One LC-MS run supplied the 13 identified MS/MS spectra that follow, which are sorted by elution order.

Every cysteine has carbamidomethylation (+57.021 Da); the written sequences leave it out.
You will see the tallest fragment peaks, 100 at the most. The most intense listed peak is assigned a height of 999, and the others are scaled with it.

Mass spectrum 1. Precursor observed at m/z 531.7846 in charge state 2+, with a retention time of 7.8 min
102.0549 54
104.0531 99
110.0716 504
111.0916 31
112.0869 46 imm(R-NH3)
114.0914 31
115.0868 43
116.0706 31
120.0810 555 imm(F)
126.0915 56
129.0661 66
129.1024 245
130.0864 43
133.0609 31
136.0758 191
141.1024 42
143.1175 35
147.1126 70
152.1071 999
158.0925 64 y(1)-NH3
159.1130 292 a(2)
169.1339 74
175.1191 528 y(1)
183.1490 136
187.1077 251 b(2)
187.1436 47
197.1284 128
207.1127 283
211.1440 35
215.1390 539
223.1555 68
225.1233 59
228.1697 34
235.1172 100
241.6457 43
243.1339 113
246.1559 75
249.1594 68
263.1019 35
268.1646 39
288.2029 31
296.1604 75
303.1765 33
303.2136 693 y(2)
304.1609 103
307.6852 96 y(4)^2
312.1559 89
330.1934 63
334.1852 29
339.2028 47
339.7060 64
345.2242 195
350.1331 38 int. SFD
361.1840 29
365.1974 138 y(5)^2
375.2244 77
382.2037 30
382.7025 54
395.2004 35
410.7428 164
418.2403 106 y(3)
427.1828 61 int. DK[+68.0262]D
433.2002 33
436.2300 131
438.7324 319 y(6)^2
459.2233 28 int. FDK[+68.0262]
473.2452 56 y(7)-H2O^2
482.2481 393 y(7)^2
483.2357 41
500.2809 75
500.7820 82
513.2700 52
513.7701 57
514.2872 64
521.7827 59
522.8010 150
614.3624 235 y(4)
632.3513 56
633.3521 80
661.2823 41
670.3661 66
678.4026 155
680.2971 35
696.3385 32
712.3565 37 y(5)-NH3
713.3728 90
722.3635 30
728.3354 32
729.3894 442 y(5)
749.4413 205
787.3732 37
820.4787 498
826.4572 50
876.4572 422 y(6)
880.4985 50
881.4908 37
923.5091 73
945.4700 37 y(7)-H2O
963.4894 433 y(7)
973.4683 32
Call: VSFDK[+68.0262]DKR [0.99]
Modified residues: crotonylation on K5
Theoretical neutral mass: 1061.5506 Da
Share of listed intensity explained: 40%

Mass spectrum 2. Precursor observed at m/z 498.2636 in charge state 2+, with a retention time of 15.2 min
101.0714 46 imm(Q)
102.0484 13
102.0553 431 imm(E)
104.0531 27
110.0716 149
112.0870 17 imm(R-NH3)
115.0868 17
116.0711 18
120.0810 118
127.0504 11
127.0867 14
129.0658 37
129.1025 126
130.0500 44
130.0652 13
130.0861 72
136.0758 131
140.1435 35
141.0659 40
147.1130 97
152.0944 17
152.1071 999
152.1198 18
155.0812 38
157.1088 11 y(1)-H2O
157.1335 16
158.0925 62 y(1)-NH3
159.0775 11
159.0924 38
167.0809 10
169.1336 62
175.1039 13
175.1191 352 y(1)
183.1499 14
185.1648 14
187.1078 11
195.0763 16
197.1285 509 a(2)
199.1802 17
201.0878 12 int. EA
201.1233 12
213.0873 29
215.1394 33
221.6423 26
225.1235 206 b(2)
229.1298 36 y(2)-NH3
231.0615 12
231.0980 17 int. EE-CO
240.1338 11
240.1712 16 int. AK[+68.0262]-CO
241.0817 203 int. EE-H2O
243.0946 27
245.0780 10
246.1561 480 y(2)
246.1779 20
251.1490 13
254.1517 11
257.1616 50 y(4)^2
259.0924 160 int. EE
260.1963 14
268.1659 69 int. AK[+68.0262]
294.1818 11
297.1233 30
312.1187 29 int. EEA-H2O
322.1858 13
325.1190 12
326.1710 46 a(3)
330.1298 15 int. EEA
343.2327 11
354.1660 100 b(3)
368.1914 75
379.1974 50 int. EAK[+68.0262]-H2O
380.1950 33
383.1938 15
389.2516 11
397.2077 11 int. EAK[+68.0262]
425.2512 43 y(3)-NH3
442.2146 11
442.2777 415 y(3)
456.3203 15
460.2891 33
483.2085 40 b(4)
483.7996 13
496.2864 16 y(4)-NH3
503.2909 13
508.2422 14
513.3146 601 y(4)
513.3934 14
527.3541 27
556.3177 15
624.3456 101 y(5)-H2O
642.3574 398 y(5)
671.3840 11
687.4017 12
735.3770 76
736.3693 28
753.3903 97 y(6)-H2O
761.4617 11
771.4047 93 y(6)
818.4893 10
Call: [-17.0265]-QLEEAK[+68.0262]AR [0.99]
Modified residues: cyclisation to pyroglutamate on the N-terminus and crotonylation on K6
Theoretical neutral mass: 994.5084 Da
Share of listed intensity explained: 61%

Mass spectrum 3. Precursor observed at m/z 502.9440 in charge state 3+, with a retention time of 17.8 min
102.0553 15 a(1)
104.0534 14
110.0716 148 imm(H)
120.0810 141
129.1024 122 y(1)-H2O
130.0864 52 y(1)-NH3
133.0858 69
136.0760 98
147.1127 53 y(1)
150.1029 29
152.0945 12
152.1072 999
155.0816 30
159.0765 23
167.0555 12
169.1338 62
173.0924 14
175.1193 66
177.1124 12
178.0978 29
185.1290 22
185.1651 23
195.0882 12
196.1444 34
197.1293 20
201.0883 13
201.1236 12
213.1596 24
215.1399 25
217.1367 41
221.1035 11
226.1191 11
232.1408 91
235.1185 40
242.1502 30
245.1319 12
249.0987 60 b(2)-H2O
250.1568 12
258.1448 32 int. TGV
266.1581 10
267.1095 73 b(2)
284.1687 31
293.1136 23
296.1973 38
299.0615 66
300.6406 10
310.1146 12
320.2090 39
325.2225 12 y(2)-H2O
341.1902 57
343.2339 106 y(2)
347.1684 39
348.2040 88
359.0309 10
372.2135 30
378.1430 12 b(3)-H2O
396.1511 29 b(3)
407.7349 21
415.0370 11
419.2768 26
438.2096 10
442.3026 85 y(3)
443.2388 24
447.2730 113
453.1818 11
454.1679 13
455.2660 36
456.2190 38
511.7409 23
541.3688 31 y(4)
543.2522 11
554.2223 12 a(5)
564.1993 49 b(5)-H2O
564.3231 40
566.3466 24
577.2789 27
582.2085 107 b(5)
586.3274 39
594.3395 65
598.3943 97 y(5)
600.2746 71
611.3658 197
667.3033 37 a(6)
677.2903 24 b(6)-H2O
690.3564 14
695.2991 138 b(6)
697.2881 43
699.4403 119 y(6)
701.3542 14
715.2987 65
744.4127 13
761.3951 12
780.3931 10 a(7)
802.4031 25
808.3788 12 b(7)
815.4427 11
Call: EHEGEIITGVVK[+68.0262]K [0.99]
Modified residues: crotonylation on K12
Theoretical neutral mass: 1505.8090 Da
Share of listed intensity explained: 29%

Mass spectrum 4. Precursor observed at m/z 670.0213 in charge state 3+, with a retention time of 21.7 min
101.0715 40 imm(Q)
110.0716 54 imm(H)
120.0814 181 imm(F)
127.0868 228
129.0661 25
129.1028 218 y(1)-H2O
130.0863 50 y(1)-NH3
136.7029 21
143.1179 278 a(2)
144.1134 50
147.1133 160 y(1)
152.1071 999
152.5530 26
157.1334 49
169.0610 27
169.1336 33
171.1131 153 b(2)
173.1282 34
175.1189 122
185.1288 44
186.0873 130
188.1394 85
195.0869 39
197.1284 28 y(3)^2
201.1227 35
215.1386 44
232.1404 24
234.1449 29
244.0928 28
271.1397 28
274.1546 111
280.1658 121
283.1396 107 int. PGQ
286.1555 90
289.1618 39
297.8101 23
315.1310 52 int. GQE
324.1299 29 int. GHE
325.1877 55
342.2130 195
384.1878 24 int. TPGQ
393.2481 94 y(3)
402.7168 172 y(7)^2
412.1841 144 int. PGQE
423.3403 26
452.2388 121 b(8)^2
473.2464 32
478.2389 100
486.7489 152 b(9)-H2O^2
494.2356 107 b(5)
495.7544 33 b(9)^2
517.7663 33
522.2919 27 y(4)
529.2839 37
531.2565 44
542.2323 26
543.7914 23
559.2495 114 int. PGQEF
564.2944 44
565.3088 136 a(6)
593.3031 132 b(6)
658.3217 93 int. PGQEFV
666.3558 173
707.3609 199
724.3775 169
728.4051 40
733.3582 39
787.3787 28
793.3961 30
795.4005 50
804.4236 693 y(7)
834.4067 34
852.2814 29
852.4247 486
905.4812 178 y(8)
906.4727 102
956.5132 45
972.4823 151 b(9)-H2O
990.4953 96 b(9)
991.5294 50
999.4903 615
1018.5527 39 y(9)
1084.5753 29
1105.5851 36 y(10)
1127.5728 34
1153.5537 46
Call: AVGHEVNK[+68.0262]SLTPGQEFVK [0.99]
Modified residues: crotonylation on K8
Theoretical neutral mass: 2007.0425 Da
Share of listed intensity explained: 42%

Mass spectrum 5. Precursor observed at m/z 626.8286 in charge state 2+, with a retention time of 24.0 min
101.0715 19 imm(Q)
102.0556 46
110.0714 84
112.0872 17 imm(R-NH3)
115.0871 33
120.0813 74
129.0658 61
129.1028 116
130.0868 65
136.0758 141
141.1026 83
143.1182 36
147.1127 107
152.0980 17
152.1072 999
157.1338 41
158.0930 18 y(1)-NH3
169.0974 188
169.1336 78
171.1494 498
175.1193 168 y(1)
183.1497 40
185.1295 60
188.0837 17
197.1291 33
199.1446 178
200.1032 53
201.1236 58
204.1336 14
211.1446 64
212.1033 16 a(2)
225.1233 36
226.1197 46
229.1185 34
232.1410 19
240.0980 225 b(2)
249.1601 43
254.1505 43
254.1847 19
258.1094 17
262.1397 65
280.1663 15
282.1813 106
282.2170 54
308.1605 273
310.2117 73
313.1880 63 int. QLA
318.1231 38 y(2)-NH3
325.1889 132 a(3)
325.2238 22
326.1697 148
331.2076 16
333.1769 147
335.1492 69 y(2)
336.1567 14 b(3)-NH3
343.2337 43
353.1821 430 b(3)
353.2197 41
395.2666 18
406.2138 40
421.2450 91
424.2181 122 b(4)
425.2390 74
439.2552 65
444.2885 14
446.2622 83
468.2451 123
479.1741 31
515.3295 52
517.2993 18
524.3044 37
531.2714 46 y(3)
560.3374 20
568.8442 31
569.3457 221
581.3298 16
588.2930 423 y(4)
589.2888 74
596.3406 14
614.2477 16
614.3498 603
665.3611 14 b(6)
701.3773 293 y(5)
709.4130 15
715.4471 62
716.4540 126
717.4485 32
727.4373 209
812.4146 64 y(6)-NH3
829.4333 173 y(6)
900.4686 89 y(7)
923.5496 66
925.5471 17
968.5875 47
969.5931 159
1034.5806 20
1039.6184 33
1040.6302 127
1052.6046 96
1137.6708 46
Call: [-17.0265]-QQLAQLGK[+68.0262]CR [0.99]
Modified residues: cyclisation to pyroglutamate on the N-terminus and crotonylation on K8
Theoretical neutral mass: 1251.6394 Da
Share of listed intensity explained: 25%

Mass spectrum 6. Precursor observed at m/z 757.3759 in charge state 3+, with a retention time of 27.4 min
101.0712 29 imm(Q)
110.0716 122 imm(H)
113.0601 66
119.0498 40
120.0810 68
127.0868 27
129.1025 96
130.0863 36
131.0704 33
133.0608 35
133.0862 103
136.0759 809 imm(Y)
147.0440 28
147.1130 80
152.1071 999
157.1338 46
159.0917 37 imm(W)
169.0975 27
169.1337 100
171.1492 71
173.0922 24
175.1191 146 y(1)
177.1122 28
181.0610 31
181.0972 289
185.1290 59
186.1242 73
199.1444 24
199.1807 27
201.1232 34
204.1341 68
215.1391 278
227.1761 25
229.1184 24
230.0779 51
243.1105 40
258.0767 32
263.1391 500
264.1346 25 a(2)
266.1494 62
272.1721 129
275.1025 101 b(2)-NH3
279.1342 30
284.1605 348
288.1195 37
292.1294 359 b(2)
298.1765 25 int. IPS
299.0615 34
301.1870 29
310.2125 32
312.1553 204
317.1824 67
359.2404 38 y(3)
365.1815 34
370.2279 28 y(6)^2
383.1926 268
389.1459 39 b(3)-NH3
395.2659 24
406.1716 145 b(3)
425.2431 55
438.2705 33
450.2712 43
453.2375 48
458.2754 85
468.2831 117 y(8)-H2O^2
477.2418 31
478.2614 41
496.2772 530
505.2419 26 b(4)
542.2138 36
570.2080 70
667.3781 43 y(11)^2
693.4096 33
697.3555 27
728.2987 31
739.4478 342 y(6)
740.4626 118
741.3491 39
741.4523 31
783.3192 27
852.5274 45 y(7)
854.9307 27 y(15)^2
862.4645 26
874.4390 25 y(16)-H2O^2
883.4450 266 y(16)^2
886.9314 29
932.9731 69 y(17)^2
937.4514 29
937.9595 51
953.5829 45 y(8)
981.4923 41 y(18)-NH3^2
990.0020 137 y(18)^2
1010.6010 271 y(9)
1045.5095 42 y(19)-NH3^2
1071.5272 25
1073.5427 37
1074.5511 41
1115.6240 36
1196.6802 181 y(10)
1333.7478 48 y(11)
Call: YQNVGGGCTHWGTIPSK[+68.0262]ALR [0.99]
Modified residues: crotonylation on K17
Theoretical neutral mass: 2269.1062 Da
Share of listed intensity explained: 36%

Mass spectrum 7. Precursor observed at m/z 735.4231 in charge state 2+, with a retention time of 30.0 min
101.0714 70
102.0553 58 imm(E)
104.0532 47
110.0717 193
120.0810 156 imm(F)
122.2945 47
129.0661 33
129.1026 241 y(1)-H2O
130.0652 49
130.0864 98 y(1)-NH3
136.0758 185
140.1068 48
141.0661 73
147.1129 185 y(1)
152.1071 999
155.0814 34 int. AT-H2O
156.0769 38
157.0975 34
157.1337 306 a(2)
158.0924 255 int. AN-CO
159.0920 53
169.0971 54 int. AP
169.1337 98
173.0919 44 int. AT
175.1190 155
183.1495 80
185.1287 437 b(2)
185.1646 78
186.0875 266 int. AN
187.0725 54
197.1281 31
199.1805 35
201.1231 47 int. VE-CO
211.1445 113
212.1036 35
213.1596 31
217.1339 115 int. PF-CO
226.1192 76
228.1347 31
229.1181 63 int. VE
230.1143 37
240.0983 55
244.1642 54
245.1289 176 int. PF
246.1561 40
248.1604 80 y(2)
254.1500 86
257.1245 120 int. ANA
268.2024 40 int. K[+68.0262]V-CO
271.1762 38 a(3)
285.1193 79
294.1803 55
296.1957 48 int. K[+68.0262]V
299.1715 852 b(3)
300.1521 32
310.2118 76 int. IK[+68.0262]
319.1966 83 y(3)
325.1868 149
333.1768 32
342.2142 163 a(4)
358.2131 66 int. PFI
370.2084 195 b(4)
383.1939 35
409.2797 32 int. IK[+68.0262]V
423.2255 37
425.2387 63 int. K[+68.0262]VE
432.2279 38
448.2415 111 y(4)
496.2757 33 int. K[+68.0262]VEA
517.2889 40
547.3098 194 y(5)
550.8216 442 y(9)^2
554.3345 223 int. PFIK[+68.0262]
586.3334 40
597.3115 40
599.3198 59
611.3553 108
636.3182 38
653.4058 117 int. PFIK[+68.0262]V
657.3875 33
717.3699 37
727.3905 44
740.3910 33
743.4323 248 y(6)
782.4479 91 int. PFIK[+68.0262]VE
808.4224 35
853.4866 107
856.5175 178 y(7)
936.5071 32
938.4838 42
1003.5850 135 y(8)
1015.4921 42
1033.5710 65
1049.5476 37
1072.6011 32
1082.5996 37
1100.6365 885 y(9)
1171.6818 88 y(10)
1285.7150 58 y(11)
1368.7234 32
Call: LANAPFIK[+68.0262]VEATK [0.99]
Modified residues: crotonylation on K8
Theoretical neutral mass: 1468.8290 Da
Share of listed intensity explained: 62%

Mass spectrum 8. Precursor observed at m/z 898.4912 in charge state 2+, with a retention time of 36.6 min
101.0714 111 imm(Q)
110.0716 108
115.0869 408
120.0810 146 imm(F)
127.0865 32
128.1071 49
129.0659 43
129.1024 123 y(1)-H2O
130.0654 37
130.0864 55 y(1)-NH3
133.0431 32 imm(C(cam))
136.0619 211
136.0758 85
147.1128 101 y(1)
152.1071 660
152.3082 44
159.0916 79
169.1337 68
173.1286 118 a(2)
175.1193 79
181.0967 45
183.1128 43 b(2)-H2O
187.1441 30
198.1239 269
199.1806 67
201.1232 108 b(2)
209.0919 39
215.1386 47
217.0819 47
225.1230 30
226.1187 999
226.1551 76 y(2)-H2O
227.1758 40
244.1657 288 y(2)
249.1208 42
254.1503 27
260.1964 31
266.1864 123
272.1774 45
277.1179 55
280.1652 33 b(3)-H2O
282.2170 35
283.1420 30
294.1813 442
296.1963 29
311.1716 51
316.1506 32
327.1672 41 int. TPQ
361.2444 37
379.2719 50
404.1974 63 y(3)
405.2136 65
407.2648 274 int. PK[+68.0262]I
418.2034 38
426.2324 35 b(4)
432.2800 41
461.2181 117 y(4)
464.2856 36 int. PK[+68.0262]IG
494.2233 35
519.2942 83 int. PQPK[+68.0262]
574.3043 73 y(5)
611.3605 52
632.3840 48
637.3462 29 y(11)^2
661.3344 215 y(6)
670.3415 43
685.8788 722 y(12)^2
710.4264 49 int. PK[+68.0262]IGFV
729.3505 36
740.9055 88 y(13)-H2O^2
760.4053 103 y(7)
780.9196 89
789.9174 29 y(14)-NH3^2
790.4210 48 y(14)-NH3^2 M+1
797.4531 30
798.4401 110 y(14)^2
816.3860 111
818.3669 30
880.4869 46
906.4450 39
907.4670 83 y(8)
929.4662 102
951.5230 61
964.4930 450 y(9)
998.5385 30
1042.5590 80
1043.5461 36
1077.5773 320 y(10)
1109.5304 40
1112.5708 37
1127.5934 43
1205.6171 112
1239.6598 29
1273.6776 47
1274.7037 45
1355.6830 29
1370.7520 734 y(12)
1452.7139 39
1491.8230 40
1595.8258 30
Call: VTPQPK[+68.0262]IGFVSLGCPK [0.99]
Modified residues: crotonylation on K6
Theoretical neutral mass: 1794.9702 Da
Share of listed intensity explained: 45%

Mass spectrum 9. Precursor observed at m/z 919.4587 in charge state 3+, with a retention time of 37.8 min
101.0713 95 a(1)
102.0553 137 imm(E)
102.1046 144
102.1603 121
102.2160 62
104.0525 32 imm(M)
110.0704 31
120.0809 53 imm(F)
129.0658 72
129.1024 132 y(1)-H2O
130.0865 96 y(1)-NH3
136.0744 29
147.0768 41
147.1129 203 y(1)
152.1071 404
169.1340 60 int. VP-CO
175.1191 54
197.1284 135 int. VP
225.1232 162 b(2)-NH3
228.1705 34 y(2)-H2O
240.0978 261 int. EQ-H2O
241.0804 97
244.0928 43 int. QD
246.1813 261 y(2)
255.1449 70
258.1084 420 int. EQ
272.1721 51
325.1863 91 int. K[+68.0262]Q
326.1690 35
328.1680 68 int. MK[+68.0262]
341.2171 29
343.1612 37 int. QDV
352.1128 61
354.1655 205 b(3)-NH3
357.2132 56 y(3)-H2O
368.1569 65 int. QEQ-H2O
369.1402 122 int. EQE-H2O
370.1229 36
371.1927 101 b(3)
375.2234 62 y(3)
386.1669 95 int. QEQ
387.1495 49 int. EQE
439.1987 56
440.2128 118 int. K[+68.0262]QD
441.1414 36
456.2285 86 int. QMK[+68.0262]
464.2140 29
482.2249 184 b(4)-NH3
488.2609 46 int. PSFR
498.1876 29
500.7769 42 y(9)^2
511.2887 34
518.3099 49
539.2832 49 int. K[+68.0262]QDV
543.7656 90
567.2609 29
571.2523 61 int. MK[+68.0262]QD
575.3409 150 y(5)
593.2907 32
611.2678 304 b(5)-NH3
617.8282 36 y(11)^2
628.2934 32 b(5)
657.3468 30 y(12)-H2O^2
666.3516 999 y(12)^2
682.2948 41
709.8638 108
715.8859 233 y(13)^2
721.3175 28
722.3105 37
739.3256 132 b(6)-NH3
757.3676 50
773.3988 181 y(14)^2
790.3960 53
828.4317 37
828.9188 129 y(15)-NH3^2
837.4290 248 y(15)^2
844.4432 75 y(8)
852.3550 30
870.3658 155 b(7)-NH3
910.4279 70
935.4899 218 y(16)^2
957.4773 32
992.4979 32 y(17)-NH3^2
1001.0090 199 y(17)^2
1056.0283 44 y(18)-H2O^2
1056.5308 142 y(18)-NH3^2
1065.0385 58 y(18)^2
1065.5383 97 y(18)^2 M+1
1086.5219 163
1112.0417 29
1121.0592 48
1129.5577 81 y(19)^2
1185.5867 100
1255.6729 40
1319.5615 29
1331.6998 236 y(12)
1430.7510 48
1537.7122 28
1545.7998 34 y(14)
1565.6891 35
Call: QLEQEQMK[+68.0262]QDVPSFRPGDTVEVK [0.95]
Modified residues: crotonylation on K8
Theoretical neutral mass: 2755.3487 Da
Share of listed intensity explained: 73%

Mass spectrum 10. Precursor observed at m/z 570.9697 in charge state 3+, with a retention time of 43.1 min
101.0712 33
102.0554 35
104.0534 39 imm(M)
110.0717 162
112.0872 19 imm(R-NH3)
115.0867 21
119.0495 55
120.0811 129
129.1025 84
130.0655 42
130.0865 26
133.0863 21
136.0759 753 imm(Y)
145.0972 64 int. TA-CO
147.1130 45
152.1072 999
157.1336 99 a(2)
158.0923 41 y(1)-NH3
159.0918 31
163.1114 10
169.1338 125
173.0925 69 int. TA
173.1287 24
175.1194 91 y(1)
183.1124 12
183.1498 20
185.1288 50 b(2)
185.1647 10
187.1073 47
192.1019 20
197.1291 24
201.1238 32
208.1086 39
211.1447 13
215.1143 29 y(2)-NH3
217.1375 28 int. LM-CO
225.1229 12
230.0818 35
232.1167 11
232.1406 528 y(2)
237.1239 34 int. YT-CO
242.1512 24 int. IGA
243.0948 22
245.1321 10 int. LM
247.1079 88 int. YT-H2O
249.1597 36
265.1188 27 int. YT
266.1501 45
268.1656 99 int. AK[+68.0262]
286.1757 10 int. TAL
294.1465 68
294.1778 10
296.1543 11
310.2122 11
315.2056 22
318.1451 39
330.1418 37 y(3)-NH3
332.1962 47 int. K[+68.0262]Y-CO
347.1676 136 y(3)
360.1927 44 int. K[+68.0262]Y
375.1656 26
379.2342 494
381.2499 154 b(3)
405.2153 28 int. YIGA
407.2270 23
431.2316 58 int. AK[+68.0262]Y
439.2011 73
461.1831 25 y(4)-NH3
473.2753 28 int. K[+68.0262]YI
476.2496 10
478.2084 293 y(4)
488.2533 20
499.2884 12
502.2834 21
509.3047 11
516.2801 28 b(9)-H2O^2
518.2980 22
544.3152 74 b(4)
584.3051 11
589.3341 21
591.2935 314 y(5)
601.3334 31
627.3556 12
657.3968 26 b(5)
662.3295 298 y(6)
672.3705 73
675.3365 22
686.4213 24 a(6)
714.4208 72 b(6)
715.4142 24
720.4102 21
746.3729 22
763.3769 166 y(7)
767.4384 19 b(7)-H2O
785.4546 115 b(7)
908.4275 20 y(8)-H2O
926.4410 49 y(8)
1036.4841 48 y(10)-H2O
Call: LAK[+68.0262]YIGAYTALMDGR [0.99]
Modified residues: crotonylation on K3
Theoretical neutral mass: 1709.8811 Da
Share of listed intensity explained: 56%

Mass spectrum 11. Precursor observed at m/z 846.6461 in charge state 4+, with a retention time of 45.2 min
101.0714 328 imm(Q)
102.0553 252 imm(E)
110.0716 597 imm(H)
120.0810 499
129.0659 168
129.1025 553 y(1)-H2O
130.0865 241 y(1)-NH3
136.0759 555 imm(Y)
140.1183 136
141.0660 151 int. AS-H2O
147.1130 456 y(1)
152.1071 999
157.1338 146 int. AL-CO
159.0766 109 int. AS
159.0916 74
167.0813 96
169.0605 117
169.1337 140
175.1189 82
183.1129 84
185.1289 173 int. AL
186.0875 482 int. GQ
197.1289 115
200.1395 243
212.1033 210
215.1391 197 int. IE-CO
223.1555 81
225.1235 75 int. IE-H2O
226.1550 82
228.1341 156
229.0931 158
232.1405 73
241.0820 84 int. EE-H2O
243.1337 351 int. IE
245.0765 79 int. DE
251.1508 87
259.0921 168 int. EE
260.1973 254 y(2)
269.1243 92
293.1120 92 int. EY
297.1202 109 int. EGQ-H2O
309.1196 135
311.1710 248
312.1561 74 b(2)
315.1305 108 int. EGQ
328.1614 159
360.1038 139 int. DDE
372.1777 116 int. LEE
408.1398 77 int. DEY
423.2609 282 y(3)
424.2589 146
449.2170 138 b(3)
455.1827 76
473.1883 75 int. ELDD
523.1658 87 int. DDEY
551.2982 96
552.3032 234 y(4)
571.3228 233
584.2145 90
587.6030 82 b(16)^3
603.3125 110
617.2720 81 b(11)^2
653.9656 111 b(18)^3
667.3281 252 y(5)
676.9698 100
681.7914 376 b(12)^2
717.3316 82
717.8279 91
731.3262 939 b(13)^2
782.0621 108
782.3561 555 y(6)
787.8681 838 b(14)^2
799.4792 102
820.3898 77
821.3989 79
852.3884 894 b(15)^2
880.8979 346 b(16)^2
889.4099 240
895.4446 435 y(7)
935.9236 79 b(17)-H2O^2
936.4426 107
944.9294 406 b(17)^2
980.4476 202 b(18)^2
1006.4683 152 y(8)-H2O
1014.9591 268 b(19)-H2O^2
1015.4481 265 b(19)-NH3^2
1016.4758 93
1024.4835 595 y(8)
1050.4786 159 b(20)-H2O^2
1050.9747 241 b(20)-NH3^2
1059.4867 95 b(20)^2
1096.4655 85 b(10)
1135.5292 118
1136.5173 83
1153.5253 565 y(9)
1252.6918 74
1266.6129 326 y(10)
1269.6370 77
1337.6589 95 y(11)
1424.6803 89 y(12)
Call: DK[+68.0262]HM[+15.9949]TADAAAHEVIEGQASALEELDDEYLK [0.99]
Modified residues: crotonylation on K2 and oxidation on M4
Theoretical neutral mass: 3382.5511 Da
Share of listed intensity explained: 70%

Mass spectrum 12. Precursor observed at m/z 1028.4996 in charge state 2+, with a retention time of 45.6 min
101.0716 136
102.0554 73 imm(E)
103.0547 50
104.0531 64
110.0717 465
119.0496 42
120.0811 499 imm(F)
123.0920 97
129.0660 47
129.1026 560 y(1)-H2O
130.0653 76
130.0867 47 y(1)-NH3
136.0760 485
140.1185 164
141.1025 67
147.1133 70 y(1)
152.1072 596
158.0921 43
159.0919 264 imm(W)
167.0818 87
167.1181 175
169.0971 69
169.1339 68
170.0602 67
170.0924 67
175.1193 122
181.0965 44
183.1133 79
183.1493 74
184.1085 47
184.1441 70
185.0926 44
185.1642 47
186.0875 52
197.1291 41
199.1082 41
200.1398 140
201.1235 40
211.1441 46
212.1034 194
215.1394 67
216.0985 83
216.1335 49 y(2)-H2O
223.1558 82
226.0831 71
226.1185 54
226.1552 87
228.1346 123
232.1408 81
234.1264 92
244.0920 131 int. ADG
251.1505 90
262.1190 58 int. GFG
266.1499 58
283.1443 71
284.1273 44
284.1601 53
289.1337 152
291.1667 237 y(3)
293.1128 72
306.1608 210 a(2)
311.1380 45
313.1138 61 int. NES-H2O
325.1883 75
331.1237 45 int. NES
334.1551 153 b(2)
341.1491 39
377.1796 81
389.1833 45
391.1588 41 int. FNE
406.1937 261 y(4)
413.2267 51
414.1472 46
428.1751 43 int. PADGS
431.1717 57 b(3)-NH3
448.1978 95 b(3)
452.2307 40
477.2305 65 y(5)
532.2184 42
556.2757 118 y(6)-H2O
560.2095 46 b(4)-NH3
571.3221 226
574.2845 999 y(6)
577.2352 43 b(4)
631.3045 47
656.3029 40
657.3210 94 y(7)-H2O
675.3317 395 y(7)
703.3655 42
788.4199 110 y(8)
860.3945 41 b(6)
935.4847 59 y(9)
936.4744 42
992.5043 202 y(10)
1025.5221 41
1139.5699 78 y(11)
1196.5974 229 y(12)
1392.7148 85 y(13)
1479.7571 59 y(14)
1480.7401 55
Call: WFNESK[+68.0262]GFGFITPADGSK [0.99]
Modified residues: crotonylation on K6
Theoretical neutral mass: 2054.9738 Da
Share of listed intensity explained: 47%

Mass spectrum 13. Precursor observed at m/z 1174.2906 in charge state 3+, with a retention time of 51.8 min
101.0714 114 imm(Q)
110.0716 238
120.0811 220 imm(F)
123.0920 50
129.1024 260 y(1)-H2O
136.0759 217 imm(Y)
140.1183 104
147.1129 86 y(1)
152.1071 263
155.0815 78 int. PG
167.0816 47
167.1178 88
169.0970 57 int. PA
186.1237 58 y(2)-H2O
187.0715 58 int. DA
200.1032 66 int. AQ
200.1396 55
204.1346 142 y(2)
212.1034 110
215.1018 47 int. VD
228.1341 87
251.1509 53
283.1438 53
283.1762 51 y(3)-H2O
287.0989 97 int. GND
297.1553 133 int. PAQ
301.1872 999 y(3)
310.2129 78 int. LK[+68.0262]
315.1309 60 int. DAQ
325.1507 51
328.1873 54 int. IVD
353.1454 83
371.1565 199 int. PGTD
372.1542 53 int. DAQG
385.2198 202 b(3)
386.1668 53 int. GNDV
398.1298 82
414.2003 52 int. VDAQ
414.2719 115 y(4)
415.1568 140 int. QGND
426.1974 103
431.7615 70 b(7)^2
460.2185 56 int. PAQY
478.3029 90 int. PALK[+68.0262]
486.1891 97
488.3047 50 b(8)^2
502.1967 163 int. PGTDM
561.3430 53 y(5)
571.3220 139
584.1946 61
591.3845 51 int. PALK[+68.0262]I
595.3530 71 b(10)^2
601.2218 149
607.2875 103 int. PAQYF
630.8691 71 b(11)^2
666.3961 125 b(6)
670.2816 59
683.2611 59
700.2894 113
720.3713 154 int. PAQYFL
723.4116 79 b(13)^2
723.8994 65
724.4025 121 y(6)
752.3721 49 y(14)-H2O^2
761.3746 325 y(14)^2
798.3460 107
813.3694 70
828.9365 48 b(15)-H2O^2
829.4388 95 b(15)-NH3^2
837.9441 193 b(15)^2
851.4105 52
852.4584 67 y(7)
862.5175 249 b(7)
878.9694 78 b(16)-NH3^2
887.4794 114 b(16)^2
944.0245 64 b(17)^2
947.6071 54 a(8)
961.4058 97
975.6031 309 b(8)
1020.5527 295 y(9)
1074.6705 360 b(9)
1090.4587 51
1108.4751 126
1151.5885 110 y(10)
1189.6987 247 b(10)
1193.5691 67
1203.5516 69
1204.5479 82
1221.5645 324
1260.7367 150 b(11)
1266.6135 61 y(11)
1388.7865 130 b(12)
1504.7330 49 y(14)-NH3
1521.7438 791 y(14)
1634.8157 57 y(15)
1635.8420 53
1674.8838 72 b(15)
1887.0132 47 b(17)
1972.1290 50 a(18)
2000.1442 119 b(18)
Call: DLRPALK[+68.0262]IVDAQGNDVLIPGTDMPAQYFLPGK [0.99]
Modified residues: crotonylation on K7
Theoretical neutral mass: 3519.8436 Da
Share of listed intensity explained: 73%

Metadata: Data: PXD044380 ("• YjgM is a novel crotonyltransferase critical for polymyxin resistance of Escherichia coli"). Taxon: Escherichia coli. Experimental condition: material: whole-cell protein; genotype: wild type; extract: crotonyl-lysine peptide enrichment. The digest was prepared with trypsin. Peptides were fragmented with HCD and the spectra were recorded on Q Exactive.